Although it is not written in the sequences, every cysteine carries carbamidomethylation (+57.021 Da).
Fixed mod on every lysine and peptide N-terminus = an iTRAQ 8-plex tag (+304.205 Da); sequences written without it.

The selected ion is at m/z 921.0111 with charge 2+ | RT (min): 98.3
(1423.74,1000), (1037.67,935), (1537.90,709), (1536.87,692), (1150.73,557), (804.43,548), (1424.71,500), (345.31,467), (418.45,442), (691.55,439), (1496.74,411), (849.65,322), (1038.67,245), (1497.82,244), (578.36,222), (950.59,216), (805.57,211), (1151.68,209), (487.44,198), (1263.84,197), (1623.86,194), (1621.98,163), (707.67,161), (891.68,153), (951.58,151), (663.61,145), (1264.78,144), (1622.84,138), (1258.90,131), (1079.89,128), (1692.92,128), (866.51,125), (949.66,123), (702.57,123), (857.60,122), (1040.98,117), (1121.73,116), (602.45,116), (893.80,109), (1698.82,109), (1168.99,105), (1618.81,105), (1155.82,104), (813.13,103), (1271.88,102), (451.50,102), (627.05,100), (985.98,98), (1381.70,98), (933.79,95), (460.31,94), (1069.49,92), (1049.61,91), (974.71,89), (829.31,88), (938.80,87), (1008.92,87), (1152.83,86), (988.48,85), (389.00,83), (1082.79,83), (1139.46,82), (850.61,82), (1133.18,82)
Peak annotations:
mz,ion
345.31,y3 +GIR
460.31,y4 +D
702.57,y6 +LE
849.65,y7 +F
950.59,y8 +T
1037.67,y9 +S
1150.73,y10 +I
1263.84,y11 +L
1423.74,y12 +C
418.45,b1 +L
578.36,b2 +C
691.55,b3 +L
804.43,b4 +I
891.68,b5 +S
974.71,b6-H2O
1121.73,b7-H2O
663.61,a3
805.57,b4 iso1
850.61,y7 iso1
951.58,y8 iso1
1038.67,y9 iso1
1151.68,y10 iso1
1264.78,y11 iso1
1424.71,y12 iso1
Suggested sequence: LCLISTFLEDGIR (confidence 0.99)
Molecular formula: C75[13C]7H137N20[15N]O24S
Precursor mass error: +0.3 ppm
Explained intensity: 56%
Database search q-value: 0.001
From protein: Surfeit locus protein 1 (Surf4, A0A8L2UMZ7)
Measured neutral mass: 1840.008 Da

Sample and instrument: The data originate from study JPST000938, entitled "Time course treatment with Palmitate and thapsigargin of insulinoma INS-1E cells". Sample species: Rattus rattus. The sample: material: INS-1E insulinoma cells; strain: INS-1E. Enzymatic digestion was performed using trypsin. Instrument: LTQ Orbitrap Velos (fragmentation by CID). Fragment m/z values are accurate only to about 0.5.